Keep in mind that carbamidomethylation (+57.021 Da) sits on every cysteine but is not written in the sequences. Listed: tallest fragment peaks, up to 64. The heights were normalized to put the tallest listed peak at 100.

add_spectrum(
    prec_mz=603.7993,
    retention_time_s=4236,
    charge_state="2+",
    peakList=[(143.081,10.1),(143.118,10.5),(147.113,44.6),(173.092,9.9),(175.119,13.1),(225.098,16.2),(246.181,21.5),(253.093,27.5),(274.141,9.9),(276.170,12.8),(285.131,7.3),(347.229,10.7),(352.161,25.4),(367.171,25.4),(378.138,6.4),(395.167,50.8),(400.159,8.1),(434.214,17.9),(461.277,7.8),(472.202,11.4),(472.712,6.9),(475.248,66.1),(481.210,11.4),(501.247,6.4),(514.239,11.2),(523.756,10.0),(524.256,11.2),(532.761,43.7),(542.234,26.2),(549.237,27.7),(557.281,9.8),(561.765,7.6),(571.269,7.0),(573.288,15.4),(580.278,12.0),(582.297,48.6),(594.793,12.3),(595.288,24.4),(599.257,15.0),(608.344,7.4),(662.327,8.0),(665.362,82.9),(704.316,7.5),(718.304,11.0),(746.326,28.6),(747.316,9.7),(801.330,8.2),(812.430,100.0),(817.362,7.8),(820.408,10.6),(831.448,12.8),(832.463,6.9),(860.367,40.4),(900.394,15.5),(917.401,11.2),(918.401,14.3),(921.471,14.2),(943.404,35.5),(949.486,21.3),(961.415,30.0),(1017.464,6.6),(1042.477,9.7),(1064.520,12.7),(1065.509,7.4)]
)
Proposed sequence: (carb)-VDHFGFNTVK
Match probability: 0.99
Lower-ranked matches: none
Precursor error: +0.9 ppm; From protein: Lysosomal Pro-X carboxypeptidase (PRCP, P42785)
Assigned peaks:
y7	812.43
y6	665.36
y8++	475.25
b3	395.17
y1	147.11
y9++	532.76
b7	860.37
b8-H2O	943.40
b8	961.42
b6	746.33
DH internal	253.09
b4	542.23
a3	367.17
precursor-NH3++	595.29
y2	246.18
y8	949.49
DH-CO internal	225.10
b5	599.26
y9	1064.52
precursor-H2O++	594.79
b8++	481.21
b8-H2O++	472.20
a4	514.24
y9-H2O++ isotope	524.26
y3	347.23
b1	143.08
y9-H2O++	523.76
b9-H2O	1042.48
DHF internal	400.16
y5	608.34

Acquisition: The sample analysed here came from Homo sapiens. Sample conditions: strain: NB4; material: cells; medium: RPMI-1640; method: label-free nanoLC-MS/MS, Q Exactive, Top10 HCD. Cleavage enzyme: trypsin. Fragmentation mode: HCD.